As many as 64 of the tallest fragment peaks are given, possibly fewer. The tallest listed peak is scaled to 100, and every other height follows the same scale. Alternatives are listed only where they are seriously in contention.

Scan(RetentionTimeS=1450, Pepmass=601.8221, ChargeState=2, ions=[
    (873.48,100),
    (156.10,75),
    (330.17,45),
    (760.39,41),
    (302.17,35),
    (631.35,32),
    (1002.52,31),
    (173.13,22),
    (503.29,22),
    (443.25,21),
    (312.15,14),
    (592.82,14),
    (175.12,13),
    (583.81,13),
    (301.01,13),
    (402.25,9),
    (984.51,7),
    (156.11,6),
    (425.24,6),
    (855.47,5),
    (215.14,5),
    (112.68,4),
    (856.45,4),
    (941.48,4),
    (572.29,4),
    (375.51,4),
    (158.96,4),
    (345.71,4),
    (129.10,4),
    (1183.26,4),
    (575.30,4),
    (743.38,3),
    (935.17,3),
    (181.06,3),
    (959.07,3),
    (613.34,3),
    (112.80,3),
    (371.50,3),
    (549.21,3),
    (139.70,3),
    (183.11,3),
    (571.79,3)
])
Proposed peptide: K(lac)ELEQTVQR [0.90]
PTMs: lactylation on K1; Theoretical neutral mass: 1201.6303 Da; Precursor error: -0.5 ppm
Matched peaks: 873.48 is y(7) | 330.17 is b(2) | 760.39 is y(6) | 302.17 is a(2) | 631.35 is y(5) | 1002.52 is y(8) | 173.13 is a(1) | 503.29 is y(4) | 443.25 is b(3) | 312.15 is b(2)-H2O | 592.82 is prec-H2O(2+) | 175.12 is y(1) | 402.25 is y(3) | 984.51 is y(8)-H2O | 425.24 is b(3)-H2O | 855.47 is y(7)-H2O | 856.45 is y(7)-NH3 | 572.29 is b(4) | 613.34 is y(5)-H2O

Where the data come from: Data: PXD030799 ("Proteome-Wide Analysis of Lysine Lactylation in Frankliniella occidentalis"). This one is from Frankliniella sp. BIOUG14947-G11. Experimental condition: material: whole insect; extract: anti-lactyllysine immunoaffinity enrichment. Protease: trypsin. Acquisition: HCD on Q Exactive HF.